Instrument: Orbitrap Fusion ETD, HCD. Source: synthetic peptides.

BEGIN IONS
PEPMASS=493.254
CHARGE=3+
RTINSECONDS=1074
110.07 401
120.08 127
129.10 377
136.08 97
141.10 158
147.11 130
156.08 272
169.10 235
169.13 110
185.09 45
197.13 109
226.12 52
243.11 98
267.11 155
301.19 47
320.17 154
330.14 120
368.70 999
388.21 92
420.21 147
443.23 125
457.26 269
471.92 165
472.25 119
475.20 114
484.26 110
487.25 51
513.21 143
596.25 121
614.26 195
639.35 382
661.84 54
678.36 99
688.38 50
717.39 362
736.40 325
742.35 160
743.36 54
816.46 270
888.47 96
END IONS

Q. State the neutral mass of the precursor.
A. M = (m/z − 1.00728) × 3 = 1476.740 Da.

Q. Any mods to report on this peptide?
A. Yes. What should be reported: oxidation on M3.

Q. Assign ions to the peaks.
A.
110.07: H immonium
156.08: y1
169.13: int(PV-CO)
197.13: int(PV)
243.11: y2
267.11: b2
320.17: y6²⁺
330.14: y3
368.70: y7²⁺
420.21: b7²⁺
443.23: y4
471.92: parent-CH4SO³⁺
472.25: parent-CH4SO³⁺ M+1
487.25: parent-H2O³⁺
513.21: b4
596.25: b5-H2O
614.26: b5
639.35: y6
661.84: b12²⁺
678.36: b6-CH4SO
736.40: y7
742.35: b6
743.36: b6 M+1

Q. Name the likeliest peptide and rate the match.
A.
  HEM[Oxidation]VTKPPVISSH 99%